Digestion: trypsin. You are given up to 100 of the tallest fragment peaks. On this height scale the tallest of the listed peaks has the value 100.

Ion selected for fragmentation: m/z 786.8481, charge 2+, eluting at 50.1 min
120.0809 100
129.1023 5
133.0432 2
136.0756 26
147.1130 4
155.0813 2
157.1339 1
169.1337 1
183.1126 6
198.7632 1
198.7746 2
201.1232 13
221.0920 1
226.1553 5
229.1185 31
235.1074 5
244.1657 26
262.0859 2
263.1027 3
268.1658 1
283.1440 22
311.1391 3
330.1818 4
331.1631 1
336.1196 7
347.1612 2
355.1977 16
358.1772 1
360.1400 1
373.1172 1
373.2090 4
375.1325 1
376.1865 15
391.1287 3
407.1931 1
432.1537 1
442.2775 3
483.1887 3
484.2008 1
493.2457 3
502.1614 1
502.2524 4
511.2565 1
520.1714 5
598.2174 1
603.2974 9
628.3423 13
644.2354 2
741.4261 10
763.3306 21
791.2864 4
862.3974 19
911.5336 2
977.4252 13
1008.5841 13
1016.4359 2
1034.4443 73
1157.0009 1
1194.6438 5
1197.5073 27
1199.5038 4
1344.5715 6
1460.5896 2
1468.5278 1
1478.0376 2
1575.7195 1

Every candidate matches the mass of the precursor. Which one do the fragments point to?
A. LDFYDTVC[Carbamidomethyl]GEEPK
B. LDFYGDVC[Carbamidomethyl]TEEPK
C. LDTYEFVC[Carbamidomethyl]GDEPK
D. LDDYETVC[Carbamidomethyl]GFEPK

Answer: B

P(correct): 0.99
What each peak is: 120.0809 (Imm-F) | 129.1023 (y1-H2O) | 133.0432 (Imm-C(cam)) | 136.0756 (Imm-Y) | 147.1130 (y1) | 201.1232 (a2) | 221.0920 (int(YG)) | 226.1553 (y2-H2O) | 229.1185 (b2) | 235.1074 (int(DF-CO)) | 244.1657 (y2) | 262.0859 (int(C[Carbamidomethyl]T)) | 263.1027 (int(DF)) | 283.1440 (int(FY-CO)) | 311.1391 (int(FY)) | 336.1196 (int(YGD)) | 355.1977 (y3-H2O) | 358.1772 (b3-H2O) | 360.1400 (int(TEE)) | 373.1172 (int(C[Carbamidomethyl]TE-H2O)) | 373.2090 (y3) | 375.1325 (int(DVC[Carbamidomethyl])) | 376.1865 (b3) | 391.1287 (int(C[Carbamidomethyl]TE)) | 432.1537 (int(GDVC[Carbamidomethyl])) | 483.1887 (int(DFYG)) | 502.2524 (y4) | 520.1714 (int(C[Carbamidomethyl]TEE)) | 603.2974 (y5) | 763.3306 (y6) | 862.3974 (y7) | 977.4252 (y8) | 1016.4359 (y9-H2O) | 1034.4443 (y9) | 1197.5073 (y10) | 1344.5715 (y11)